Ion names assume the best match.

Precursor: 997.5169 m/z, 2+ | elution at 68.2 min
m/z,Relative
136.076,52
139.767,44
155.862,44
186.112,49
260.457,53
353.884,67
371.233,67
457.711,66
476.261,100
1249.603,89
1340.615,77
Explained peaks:
  371.233 b4
  476.261 y4
  1249.603 y11
Plausible peptides:
1. VISAVFQNPM(ox)STLNPTMK | toss-up

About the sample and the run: The digest was prepared with trypsin. MS/MS on Orbitrap Fusion, fragmentation by HCD.